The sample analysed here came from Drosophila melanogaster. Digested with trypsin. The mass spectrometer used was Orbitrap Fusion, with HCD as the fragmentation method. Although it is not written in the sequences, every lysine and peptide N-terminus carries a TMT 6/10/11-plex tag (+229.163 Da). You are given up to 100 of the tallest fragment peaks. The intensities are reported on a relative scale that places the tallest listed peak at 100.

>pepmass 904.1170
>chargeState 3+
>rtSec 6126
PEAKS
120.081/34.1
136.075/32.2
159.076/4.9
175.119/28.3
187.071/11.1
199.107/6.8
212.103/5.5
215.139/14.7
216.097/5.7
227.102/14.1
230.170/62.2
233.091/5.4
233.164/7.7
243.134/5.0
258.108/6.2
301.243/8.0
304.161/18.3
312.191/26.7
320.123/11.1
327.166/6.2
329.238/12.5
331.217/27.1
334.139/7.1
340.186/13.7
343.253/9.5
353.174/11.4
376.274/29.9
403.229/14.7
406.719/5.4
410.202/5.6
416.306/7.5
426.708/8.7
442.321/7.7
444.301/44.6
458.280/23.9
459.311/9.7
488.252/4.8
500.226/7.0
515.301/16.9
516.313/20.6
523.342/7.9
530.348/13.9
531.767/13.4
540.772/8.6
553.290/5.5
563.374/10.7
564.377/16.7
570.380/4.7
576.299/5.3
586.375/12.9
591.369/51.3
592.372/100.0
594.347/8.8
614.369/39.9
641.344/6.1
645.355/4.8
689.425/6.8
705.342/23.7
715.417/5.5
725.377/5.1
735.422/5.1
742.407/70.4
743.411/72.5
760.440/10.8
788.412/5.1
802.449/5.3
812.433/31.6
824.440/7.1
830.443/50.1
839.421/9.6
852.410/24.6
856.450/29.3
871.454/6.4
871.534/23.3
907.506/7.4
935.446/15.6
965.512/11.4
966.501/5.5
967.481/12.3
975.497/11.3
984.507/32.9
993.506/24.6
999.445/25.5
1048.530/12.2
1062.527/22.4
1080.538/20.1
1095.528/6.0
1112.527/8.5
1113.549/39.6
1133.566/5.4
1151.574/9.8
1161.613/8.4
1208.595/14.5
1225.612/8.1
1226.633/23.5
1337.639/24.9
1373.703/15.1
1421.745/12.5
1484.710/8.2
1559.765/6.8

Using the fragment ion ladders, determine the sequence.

The 3+ precursor at m/z 904.1170 corresponds to a neutral mass of 2709.329 Da.

y-ion series, C-terminus onward, starting at 19.018 (water plus a proton):
y1 175.119: +156.101 = R
y2 304.161: +129.042 = E
y3 403.229: +99.068 = V
y4 516.313: +113.084 = L/I
y5 645.355: +129.042 = E
y6 742.407: +97.052 = P
y7 856.450: +114.043 = N
y8 984.507: +128.057 = Q
y9 1113.549: +129.042 = E
y10 1226.633: +113.084 = L/I
y11 1373.703: +147.070 = F
y ion 1559.765: +186.062 = perhaps W, or A + D, or E + G (order unknown)
What is left from the last y ion to MH+: 1150.57 = a gap (residues unknown)

b ladder from the N-terminus, baseline proton = 1.007:
b1 343.253: +342.246 = L/I with the terminal +229.16
b2 458.280: +115.027 = D
b3 515.301: +57.021 = G
b4 614.369: +99.068 = V
b5 743.411: +129.042 = E
b6 830.443: +87.032 = S
b7 993.506: +163.063 = Y
b8 1080.538: +87.032 = S
b9 1151.574: +71.036 = A
b10 1208.595: +57.021 = G
b11 1337.639: +129.044 = E
b12 1484.710: +147.071 = F

The peptide LDGVESYSAGEFLEQNPELVER is the match, with a theoretical mass of 2709.334 Da. Caveat: nothing in these steps tells L from I.

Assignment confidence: high
Fragment annotation: 120.081 = immonium F, 136.075 = immonium Y, 159.076 = internal SA, 175.119 = y1, 187.071 = internal GE, 199.107 = internal PE-CO, 212.103 = internal NP, 215.139 = internal LE-CO, 216.097 = internal SAG, 227.102 = internal PE, 230.170 = whole tag, 243.134 = internal LE, 258.108 = internal EQ, 304.161 = y2, 334.139 = internal GEF, 340.186 = internal PEL, 343.253 = b1, 403.229 = y3, 458.280 = b2, 515.301 = b3, 516.313 = y4, 586.375 = a4, 614.369 = b4, 645.355 = y5, 715.417 = a5, 725.377 = y6-NH3, 742.407 = y6, 743.411 = b5, 802.449 = a6, 812.433 = b6-H2O, 830.443 = b6, 839.421 = y7-NH3, 856.450 = y7, 965.512 = a7, 966.501 = y8-H2O, 967.481 = y8-NH3, 975.497 = b7-H2O, 984.507 = y8, 993.506 = b7, 1062.527 = b8-H2O, 1080.538 = b8, 1113.549 = y9, 1133.566 = b9-H2O, 1151.574 = b9, 1208.595 = b10, 1226.633 = y10, 1337.639 = b11, 1373.703 = y11, 1484.710 = b12, 1559.765 = y13